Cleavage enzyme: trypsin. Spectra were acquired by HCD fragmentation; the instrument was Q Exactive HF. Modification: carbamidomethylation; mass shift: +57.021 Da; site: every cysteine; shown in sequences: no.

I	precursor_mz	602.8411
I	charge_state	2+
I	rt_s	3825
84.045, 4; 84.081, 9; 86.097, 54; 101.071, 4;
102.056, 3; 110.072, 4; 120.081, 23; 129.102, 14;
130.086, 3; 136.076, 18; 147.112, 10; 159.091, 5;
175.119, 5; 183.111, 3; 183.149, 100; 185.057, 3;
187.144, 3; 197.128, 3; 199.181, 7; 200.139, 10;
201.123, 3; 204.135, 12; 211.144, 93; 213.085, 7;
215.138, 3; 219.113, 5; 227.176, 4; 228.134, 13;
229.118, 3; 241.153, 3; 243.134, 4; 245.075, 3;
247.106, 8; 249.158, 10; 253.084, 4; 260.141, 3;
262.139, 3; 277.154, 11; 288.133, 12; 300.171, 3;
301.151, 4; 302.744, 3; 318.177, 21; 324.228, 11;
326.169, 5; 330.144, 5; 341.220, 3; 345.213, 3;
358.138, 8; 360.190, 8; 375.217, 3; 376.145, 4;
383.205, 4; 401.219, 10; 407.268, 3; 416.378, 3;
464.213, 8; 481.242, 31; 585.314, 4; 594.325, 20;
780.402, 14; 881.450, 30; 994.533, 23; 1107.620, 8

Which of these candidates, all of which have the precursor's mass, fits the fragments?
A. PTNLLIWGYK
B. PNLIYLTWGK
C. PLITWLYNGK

C, sequence PLITWLYNGK. Match counts for b and y ions: 2 for A, 3 for B and 11 for C.

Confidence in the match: 99%
Ions assigned: 84.081: immonium K-NH3, 86.097: immonium L/I, 129.102: y1-H2O+, 130.086: y1-NH3+, 136.076: immonium Y, 147.112: y1+, 159.091: immonium W, 183.149: a2+, 187.144: int(IT-CO), 197.128: int(IT-H2O), 199.181: int(LI-CO), 204.135: y2+, 211.144: b2+, 215.138: int(IT), 227.176: int(LI), 249.158: int(LY-CO), 260.141: int(TW-CO), 277.154: int(LY), 288.133: int(TW), 300.171: int(WL), 301.151: y3-NH3+, 318.177: y3+, 324.228: b3+, 383.205: int(ITW-H2O), 401.219: int(ITW), 407.268: b4-H2O+, 464.213: y4-NH3+, 481.242: y4+, 594.325: y5+, 780.402: y6+, 881.450: y7+, 994.533: y8+, 1107.620: y9+